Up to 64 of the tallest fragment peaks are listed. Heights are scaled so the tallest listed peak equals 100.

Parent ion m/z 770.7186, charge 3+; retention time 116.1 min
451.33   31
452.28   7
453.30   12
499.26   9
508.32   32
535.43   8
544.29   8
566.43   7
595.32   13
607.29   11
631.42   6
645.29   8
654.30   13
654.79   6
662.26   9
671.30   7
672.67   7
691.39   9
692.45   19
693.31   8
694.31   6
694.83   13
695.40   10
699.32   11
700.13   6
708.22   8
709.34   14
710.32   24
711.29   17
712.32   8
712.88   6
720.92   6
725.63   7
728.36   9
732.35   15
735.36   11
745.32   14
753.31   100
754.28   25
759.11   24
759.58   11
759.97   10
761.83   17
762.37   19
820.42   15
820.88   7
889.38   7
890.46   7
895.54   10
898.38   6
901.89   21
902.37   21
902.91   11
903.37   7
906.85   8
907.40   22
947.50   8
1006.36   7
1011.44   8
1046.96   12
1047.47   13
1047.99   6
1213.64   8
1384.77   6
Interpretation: VAGTGEGGLEEMVEELNSGK(+304.21)
Estimated confidence: 90%
Molecular formula: C90[13C]7H161N23[15N]2O37S; Monoisotopic mass: 2309.1381 Da; Explained intensity: 24%; Bond coverage: 7 of 19; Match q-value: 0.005; Protein's organism: Homo sapiens; Observed mass: 2309.134 Da; Residues the ladder does not order: V1-E6, G7-M12, V13-E15
Peak identities:
451.33   31 (y1)
452.28   7 (y1 isotope)
453.30   12 (unknown)
499.26   9 (unknown)
508.32   32 (y2)
535.43   8 (unknown)
544.29   8 (a7)
566.43   7 (b12++)
595.32   13 (y3)
607.29   11 (unknown)
631.42   6 (unknown)
645.29   8 (unknown)
654.30   13 (unknown)
654.79   6 (unknown)
662.26   9 (unknown)
671.30   7 (b14-H2O++)
672.67   7 (unknown)
691.39   9 (y4-H2O)
692.45   19 (y4-NH3)
693.31   8 (y4-NH3 isotope)
694.31   6 (unknown)
694.83   13 (unknown)
695.40   10 (unknown)
699.32   11 (unknown)
700.13   6 (unknown)
708.22   8 (unknown)
709.34   14 (y4)
710.32   24 (unknown)
711.29   17 (unknown)
712.32   8 (unknown)
712.88   6 (unknown)
720.92   6 (unknown)
725.63   7 (unknown)
728.36   9 (unknown)
732.35   15 (unknown)
735.36   11 (unknown)
745.32   14 (b15++)
753.31   100 (unknown)
754.28   25 (unknown)
759.11   24 (unknown)
759.58   11 (unknown)
759.97   10 (unknown)
761.83   17 (unknown)
762.37   19 (unknown)
820.42   15 (unknown)
820.88   7 (unknown)
889.38   7 (y14-H2O++)
890.46   7 (unknown)
895.54   10 (unknown)
898.38   6 (y14++)
901.89   21 (unknown)
902.37   21 (b18++)
902.91   11 (unknown)
903.37   7 (unknown)
906.85   8 (unknown)
907.40   22 (unknown)
947.50   8 (unknown)
1006.36   7 (unknown)
1011.44   8 (unknown)
1046.96   12 (unknown)
1047.47   13 (unknown)
1047.99   6 (unknown)
1213.64   8 (unknown)
1384.77   6 (unknown)

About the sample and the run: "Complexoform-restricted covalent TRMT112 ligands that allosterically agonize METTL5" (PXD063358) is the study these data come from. The specimen is from Homo sapiens. Experimental condition: strain: Ramos; material: cells; extract: streptavidin enrichment of probe-labelled proteins (protein-directed ABPP); method: TMT multiplex, MS3, Orbitrap; multiplexed conditions: DMSO or competitors FWG-1A, FWG-1B, FWG-2A, FWG-2B (50 µM, 3 h) followed by alkyne probes FWG-3A, FWG-3B, FWG-4A, FWG-4B (10 µM, 1 h); fraction: 04. For digestion, trypsin was used. Fragmentation mode: CID. Expect fragment mass errors of up to 0.5 m/z.